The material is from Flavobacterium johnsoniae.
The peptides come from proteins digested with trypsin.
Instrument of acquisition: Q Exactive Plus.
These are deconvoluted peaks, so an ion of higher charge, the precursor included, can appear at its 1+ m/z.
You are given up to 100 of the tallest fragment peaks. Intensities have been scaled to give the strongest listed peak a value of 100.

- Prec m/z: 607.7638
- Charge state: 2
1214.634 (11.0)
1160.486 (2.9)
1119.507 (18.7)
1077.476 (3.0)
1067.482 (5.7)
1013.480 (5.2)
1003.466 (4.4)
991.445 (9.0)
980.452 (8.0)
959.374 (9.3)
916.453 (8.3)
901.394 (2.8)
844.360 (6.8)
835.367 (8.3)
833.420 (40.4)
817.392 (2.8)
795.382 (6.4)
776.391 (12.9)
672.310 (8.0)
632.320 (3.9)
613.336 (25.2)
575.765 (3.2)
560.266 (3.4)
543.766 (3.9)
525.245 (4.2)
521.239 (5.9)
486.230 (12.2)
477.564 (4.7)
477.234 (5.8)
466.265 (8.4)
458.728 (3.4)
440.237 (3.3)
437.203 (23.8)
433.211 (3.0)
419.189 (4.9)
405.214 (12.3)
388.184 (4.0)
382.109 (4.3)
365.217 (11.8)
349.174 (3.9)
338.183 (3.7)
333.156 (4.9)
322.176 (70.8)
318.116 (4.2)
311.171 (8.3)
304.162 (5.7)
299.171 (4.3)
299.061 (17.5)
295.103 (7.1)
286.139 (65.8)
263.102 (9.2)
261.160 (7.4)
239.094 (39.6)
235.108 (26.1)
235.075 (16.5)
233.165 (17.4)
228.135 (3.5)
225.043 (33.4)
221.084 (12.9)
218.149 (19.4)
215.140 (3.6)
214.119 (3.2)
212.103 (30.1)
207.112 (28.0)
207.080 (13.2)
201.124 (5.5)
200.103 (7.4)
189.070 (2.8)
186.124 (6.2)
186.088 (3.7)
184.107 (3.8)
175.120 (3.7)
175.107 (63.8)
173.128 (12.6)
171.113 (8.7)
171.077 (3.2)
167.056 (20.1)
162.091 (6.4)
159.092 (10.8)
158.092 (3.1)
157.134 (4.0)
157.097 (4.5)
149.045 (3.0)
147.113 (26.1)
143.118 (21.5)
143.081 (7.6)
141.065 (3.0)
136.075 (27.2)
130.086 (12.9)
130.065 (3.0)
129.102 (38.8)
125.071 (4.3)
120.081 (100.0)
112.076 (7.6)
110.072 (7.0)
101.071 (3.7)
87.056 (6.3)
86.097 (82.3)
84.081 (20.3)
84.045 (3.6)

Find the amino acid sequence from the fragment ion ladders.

The precursor m/z of 607.7638 at charge 2+ translates to a neutral mass of 1213.513 Da.

Starting from water plus a proton (19.018), the y series reads from the C-terminus:
y1 147.113: +128.095 = K
y2 218.149: +71.036 = A
y3 365.217: +147.068 = F
y4 466.265: +101.048 = T
y5 613.336: +147.071 = F
y6 776.391: +163.055 = Y
y7 833.420: +57.029 = G
y8 980.452: +147.032 = M(+15.99)
y9 1067.482: +87.030 = S
From the last y ion to the intact peptide (MH+): 147.04 = M(+15.99)

b series from the N-terminal end, starting value H+ (1.007):
b2 235.075: +234.068 = a mass that would fit C + M, or M(+15.99) + S
b3 382.109: +147.034 = M(+15.99)

Peptide matched to the spectrum: M[Oxidation]SM[Oxidation]GYFTFAK, computed mass 1213.515 Da.

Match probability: 99%
Assignments: 84.081 (K-NH3 immonium); 120.081 (F immonium); 129.102 (y1-H2O); 130.086 (y1-NH3); 136.075 (Y immonium); 147.113 (y1); 171.077 (b2-CH4SO); 201.124 (y2-NH3); 207.080 (a2); 218.149 (y2); 235.075 (b2); 365.217 (y3); 382.109 (b3); 466.265 (y4); 525.245 (y9-H2O++); 575.765 (precursor-CH4SO++); 613.336 (y5); 776.391 (y6); 833.420 (y7); 916.453 (y8-CH4SO); 980.452 (y8); 1067.482 (y9)